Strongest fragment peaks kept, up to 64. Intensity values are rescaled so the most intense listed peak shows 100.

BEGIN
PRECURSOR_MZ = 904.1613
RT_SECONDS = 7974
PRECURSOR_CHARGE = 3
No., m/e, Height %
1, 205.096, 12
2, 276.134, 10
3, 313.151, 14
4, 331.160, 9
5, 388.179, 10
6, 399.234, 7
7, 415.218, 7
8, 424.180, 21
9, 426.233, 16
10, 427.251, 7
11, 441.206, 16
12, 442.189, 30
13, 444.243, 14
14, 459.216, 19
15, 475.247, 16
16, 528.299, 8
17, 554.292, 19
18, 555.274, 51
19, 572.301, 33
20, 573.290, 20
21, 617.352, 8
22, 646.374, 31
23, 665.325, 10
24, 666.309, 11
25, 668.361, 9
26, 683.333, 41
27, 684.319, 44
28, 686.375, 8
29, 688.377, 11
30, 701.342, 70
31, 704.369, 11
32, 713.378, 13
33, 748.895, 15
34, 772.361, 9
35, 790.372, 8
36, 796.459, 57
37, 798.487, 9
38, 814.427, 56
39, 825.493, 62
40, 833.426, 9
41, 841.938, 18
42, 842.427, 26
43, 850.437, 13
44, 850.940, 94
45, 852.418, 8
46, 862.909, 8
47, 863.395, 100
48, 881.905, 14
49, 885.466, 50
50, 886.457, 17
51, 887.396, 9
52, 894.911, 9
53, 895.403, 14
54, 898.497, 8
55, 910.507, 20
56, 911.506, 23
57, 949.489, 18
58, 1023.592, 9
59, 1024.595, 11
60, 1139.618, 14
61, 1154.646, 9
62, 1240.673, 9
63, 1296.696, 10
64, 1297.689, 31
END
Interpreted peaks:
825.493 y8
1154.646 y11 +SGK(+57.02)
850.940 b16²⁺
841.938 b16-H2O²⁺
842.427 b16-NH3²⁺
898.497 parent-NH3³⁺
Sequences that fit: {"LLVERPEDTTTLSTSGK(+57.02)PVVAVGQR": 0.15, "(+57.02)-LLVERPEDTTTLSTSGKPVVAVGQR": 0.10, "other": 0.75}
Neutral mass: 2709.462 Da

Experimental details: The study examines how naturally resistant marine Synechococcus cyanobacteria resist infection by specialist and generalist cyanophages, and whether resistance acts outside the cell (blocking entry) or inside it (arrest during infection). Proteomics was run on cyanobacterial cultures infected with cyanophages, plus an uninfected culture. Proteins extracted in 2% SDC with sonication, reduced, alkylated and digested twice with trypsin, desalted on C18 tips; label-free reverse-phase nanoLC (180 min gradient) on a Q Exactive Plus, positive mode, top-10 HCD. Recorded for this sample: organism: Synechococcus; treatment: cyanophage infection. The proteins had been digested by trypsin. Precursor fragmentation: HCD.